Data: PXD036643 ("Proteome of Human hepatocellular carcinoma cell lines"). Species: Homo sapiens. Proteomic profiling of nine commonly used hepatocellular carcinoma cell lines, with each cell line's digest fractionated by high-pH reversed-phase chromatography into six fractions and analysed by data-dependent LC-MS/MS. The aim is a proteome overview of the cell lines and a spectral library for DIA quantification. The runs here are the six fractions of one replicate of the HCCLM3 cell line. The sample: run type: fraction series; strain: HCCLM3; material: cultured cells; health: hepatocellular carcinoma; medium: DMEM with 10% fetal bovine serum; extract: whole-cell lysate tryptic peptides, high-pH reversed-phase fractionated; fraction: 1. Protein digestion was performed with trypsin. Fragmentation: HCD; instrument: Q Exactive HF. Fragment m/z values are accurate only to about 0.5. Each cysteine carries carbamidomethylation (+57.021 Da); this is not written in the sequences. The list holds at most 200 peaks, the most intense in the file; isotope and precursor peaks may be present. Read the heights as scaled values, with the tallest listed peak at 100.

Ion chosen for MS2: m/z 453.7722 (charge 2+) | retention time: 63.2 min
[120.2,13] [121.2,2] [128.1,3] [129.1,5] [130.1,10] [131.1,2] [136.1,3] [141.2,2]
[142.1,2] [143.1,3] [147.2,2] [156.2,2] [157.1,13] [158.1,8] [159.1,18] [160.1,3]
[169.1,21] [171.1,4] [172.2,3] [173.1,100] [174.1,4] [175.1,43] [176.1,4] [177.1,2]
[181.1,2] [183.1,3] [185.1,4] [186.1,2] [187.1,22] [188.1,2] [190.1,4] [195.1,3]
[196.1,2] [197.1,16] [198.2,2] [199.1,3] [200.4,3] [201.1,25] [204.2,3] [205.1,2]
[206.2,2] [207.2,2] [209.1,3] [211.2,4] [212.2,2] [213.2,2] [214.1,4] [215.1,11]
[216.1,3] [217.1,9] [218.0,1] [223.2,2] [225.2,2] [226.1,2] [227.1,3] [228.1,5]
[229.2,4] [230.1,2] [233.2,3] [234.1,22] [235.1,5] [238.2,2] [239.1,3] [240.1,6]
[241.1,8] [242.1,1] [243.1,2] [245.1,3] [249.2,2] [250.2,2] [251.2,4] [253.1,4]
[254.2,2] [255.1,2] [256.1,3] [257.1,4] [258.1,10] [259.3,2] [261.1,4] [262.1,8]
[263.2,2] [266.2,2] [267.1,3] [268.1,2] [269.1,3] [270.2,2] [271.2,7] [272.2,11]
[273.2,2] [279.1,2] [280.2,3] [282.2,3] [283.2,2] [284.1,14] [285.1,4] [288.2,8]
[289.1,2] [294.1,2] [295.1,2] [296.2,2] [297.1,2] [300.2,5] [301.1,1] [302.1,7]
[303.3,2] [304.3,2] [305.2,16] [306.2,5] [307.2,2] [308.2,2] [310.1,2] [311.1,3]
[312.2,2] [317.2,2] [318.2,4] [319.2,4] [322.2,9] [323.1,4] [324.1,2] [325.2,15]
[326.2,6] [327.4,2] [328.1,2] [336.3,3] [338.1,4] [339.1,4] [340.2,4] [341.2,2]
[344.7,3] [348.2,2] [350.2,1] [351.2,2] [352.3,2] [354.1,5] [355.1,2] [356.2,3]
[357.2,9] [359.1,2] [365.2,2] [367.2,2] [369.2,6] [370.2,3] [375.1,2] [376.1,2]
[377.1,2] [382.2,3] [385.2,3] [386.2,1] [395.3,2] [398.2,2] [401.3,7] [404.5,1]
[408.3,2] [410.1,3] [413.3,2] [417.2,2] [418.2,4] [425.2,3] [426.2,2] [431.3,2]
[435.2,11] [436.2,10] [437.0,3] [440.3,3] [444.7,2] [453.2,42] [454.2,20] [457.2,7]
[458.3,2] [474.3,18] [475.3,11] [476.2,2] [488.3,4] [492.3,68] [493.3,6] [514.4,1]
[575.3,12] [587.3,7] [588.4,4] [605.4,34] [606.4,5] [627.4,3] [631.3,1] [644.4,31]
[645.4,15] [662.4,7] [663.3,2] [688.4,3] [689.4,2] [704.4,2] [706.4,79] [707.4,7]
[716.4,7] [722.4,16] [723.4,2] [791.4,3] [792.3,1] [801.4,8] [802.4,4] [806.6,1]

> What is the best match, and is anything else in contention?
* SLTLGLFR, confident

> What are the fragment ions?
120.2 imm(F), 157.1 y1-H2O+, 173.1 a2+, 175.1 y1+, 183.1 b2-H2O+, 201.1 b2+, 284.1 b3-H2O+, 302.1 b3+, 305.2 y2-NH3+, 322.2 y2+, 435.2 y3+, 474.3 y4-H2O+, 492.3 y4+, 493.3 y4+ M+1, 605.4 y5+, 606.4 y5+ M+1, 688.4 y6-H2O+, 706.4 y6+, 707.4 y6+ M+1, 801.4 y7-H2O+

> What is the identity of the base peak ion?
That's a2+ at m/z 173.1, in other words the first 2 residues (SL), charge 1+, minus CO.

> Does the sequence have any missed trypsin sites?
The peptide contains none.